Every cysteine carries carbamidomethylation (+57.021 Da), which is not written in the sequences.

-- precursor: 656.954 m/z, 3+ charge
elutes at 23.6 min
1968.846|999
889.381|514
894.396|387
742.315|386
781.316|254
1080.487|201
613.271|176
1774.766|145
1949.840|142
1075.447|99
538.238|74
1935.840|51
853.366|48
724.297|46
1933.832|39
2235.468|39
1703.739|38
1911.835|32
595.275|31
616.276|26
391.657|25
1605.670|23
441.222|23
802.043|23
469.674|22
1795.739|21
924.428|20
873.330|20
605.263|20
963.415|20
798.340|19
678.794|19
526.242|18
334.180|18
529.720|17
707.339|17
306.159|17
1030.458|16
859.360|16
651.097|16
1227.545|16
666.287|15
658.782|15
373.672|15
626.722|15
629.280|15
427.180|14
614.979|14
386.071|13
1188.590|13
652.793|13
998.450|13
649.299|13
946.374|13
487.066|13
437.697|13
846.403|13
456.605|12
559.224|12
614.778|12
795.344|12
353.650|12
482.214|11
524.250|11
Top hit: GHAVDDADIWFEGDEHR, 0.99
Share of listed intensity explained: 76%
Bonds covered: 10 of 16
Species: Phytophthora nicotianae
Observed mass: 1967.840 Da
Assignments: 441.22 (y3) | 529.72 (y8-17^2) | 538.24 (y8^2) | 605.26 (b11-18^2) | 613.27 (y5) | 666.29 (b7) | 678.79 (b12^2) | 724.30 (y6-18) | 742.32 (y6) | 781.32 (b8) | 889.38 (y7) | 894.40 (b9) | 1080.49 (b10) | 1227.55 (b11) | 1703.74 (y14) | 1774.77 (y15) | 1911.84 (y16) | 1968.85 (prec)

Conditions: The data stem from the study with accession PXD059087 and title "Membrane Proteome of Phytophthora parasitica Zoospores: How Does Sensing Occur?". The sample is from Phytophthora nicotianae. Experimental condition: material: zoospore flagella membrane fraction; time: zoospore stage; medium: V8 liquid medium, then 2% water agar for 7 days, zoospores released in water; extract: membrane-enriched (Mem-PER), SDS-PAGE gel band in-gel tryptic digest. The proteins were cleaved with trypsin. Mass spectrometer used: timsTOF Pro.